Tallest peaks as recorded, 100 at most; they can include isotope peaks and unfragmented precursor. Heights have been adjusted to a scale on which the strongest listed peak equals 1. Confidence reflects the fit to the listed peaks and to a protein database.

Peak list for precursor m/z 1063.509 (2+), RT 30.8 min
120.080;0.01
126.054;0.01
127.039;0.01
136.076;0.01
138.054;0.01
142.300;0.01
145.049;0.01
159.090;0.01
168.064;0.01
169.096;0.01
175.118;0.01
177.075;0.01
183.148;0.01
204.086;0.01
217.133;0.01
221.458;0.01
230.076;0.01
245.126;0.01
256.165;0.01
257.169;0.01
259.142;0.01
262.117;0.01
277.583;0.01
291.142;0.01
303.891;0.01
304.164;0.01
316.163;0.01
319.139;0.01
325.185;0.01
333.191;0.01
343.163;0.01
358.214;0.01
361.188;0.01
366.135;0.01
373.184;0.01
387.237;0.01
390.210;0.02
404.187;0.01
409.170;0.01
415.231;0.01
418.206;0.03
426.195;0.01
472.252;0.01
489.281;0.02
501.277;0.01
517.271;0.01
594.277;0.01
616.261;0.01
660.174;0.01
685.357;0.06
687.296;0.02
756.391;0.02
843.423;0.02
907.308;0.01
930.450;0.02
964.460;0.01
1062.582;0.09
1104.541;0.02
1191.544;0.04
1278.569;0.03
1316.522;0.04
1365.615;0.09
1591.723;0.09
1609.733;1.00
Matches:
  GGFVGVPFSSSSSSSAPSPSAAR	90%
Theoretical neutral mass: 2125.0076 Da
Matched intensity: 83%
Bonds covered: 13 of 22
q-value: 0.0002
From protein: Uncharacterized protein (PPAR00522_LOCUS10705, A0A7S0YJX5)
Protein positions: 576-598
Order not shown by the fragments: G1-F3, P7-F8, P17-S18, P19-A22
Peak annotations: imm F = 120.08; int. AP = 169.10; y1 = 175.12; int. PF-CO = 217.13; int. PF = 245.13; int. VGV = 256.17; int. VGV M+1 = 257.17; b3 = 262.12; int. GFV = 304.16; a4 = 333.19; b4 = 361.19; a5 = 390.21; int. FSSS = 409.17; b5 = 418.21; a6 = 489.28; y5 = 501.28; b6 = 517.27; y7 = 685.36; y8 = 756.39; y9 = 843.42; y10 = 930.45; y13 = 1191.54; y14 = 1278.57; y15 = 1365.62; y17-H2O = 1591.72; y17 = 1609.73

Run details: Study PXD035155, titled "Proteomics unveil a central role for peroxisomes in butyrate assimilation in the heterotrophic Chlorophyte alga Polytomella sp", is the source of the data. Sample source (organism): Polytomella sp. SAG 198.80. Sample details: strain: SAG 198.80; material: cells; medium: HAP medium with acetate (1 gC/L); time: exponential growth phase. Protease used: trypsin. Acquisition instrument: Q Exactive HF.